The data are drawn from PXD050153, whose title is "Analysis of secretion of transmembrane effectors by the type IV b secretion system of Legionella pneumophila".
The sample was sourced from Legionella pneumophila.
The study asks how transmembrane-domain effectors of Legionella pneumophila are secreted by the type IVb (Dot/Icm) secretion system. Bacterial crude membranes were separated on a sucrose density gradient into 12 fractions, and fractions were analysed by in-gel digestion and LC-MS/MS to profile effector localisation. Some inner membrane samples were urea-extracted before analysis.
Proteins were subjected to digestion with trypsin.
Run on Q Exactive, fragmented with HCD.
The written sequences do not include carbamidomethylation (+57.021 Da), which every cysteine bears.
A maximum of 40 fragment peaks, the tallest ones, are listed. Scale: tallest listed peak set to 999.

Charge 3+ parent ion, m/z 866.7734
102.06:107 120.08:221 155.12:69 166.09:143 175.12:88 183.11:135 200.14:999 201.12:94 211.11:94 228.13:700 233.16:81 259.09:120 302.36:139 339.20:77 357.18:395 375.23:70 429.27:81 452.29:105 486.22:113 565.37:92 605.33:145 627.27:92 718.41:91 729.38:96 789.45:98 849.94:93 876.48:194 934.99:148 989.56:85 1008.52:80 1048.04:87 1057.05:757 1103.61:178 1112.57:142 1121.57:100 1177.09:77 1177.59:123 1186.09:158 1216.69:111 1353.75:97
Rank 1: NLEEPFGLTEDHLNLSAITESIR - 0.99
Molecular formula: C113H180N30O40
Theoretical neutral mass: 2597.2973 Da
Error: +0.4 ppm
Cleavages seen: 16 of 22
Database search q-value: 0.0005
Protein's organism: Legionella pneumophila
Precursor neutral mass: 2597.298 Da
Fragment matches: E immonium = 102.06 | F immonium = 120.08 | y1 = 175.12 | int. LS-H2O = 183.11 | a2 = 200.14 | int. LS = 201.12 | b2-NH3 = 211.11 | b2 = 228.13 | int. EE = 259.09 | b3 = 357.18 | y3 = 375.23 | b4 = 486.22 | y5 = 605.33 | y6 = 718.41 | y7 = 789.45 | y15++ = 849.94 | y8 = 876.48 | y17++ = 934.99 | y9 = 989.56 | y18++ = 1008.52 | y19-H2O++ = 1048.04 | y19++ = 1057.05 | y10 = 1103.61 | y20-H2O++ = 1112.57 | y20++ = 1121.57 | y21-H2O++ = 1177.09 | y21-NH3++ = 1177.59 | y21++ = 1186.09 | y11 = 1216.69 | y12 = 1353.75